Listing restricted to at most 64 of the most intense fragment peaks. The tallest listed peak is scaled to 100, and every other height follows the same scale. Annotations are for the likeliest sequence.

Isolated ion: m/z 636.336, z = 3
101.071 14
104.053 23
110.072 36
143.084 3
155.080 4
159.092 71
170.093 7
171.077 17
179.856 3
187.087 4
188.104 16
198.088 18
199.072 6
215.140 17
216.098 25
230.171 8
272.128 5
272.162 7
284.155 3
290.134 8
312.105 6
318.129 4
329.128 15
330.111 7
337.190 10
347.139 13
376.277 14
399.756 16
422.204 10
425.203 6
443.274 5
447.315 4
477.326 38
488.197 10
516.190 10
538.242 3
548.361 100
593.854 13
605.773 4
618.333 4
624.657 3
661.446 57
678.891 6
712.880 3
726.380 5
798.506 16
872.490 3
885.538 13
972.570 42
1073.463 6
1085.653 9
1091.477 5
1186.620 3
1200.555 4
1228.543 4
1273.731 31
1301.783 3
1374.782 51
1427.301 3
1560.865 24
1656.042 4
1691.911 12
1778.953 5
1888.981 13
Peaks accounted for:
376.277 y1 +K[TMT6plex]
477.326 y2 +T
548.361 y3 +A
661.446 y4 +L
798.506 y5 +H
399.756 y5²⁺
885.538 y6 +S
443.274 y6²⁺
972.570 y7 +S
1085.653 y8 +I
593.854 y9²⁺ +T
1273.731 y10 +S
1374.782 y11 +T
1560.865 y12 +W
1691.911 y13 +M
216.098 b2 +QS
347.139 b3 +M
678.891 y11-H2O²⁺
198.088 b2-H2O
199.072 b2-NH3
329.128 b3-H2O
330.111 b3-NH3
516.190 b4-NH3
1091.477 b10-H2O
1228.543 b11-H2O
101.071 a1
188.104 a2
215.140 int TI
290.134 int TST
318.129 int MW
104.053 imm(M)
110.072 imm(H)
159.092 imm(W)
230.171 intact tag
Putative peptide: QSMWTSTISSHLATK[TMT6plex] 99%
Mods: a TMT 6/10/11-plex tag on K15; Formula: C80[13C]4H136N21[15N]O26S; Calculated monoisotopic mass: 1905.9821 Da; Explained intensity: 82%; Bonds covered: 13 of 14; Species: Mus musculus; Neutral mass: 1905.986 Da

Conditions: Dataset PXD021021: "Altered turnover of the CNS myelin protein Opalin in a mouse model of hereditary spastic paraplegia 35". Sample organism: Mus musculus. Conditions of this sample: material: brain myelin; mixed conditions: wild type and FA2H knockout at 6, 13 and 17 months. The protein sample was treated with trypsin for digestion. Measured on LTQ Orbitrap Velos. These are deconvoluted peaks, so an ion of higher charge, the precursor included, can appear at its 1+ m/z.